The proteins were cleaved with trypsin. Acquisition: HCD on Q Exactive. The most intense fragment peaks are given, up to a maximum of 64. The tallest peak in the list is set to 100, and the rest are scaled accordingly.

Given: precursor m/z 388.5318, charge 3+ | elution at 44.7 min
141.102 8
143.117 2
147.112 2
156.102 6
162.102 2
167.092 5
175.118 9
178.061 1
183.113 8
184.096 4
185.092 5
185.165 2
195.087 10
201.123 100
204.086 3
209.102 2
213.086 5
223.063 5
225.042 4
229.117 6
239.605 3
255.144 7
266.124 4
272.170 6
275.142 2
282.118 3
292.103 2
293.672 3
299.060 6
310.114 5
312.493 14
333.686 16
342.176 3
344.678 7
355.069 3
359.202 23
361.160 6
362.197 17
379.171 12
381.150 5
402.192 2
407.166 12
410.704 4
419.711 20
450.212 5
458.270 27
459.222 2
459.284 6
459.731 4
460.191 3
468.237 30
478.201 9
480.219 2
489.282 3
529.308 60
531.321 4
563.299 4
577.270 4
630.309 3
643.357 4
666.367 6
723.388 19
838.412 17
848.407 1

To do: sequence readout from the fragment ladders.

For the precursor at m/z 388.5318 in charge state 3+, the neutral mass is 1162.574 Da.

Reading the y ions from the C-terminus, with water plus a proton (19.018) as the start:
y1 175.118: +156.100 = R
y2 272.170: +97.052 = P
y3 359.202: +87.032 = S
y4 458.270: +99.068 = V
y5 529.308: +71.038 = A
y6 666.367: +137.059 = H
y7 723.388: +57.021 = G
y8 838.412: +115.024 = D
Gap from the last y ion to MH+: 325.17 = an unread stretch

From these steps alone: [325.17]DGHAVSPR.

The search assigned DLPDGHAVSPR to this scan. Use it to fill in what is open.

DLP weighs 325.164, for the gap of 325.17.
Total: 1162.573 Da calculated, 1162.574 Da from the precursor.

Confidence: 0.99
Peak identities: a2 = 201.123; y5 = 529.308; y9++ = 468.237; y4 = 458.270; y3 = 359.202; y8++ = 419.711; y7 = 723.388; y8 = 838.412; y7++ = 362.197; y6++ = 333.686; y9+++ = 312.493; int PDGH = 407.166; int GH = 195.087; int PDGHA = 478.201; y1 = 175.118; y2-NH3 = 255.144; b2 = 229.117; y2 = 272.170; y6 = 666.367; int DGH = 310.114; int GH-CO = 167.092; int SP = 185.092; int PD = 213.086; int DGHA = 381.150; y8-H2O++ = 410.704; int GHA = 266.124; int PDGHAV = 577.270; y3-NH3 = 342.176; int HA = 209.102